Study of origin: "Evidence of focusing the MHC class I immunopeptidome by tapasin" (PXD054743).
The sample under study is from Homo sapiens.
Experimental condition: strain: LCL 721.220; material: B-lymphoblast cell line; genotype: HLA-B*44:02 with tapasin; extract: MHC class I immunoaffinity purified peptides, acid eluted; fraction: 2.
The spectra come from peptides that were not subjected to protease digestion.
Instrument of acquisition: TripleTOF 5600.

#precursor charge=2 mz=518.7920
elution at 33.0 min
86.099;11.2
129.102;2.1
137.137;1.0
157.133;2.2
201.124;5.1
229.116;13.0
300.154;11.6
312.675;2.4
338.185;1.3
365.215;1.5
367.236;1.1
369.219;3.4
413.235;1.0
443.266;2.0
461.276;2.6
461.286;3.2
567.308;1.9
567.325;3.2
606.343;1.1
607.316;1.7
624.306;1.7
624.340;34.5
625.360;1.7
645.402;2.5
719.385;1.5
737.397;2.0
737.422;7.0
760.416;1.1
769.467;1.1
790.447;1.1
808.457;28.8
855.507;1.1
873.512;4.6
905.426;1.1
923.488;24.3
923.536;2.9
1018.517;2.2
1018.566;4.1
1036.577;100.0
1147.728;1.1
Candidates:
#1 IDAIGTKRY 99%
Elemental formula: C46H77N13O14 | Calculated mass: 1035.5713 Da | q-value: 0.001 | Protein match: 26S proteasome regulatory subunit 4 (PSMC1, P62191) | Measured neutral mass: 1035.569 Da | Order not shown by the fragments: T6-K7
Ions assigned:
imm(L/I) 86.099
a2 201.124
b2 229.116
b3 300.154
y5^2 312.675
y2 338.185
y6^2 369.219
b4 413.235
GTKR internal 443.266
y4 567.325
y5-H2O 606.343
y5-NH3 607.316
y5 624.340
y6 737.422
y7-H2O 790.447
y7 808.457
b8 855.507
y8 923.488
p 1036.577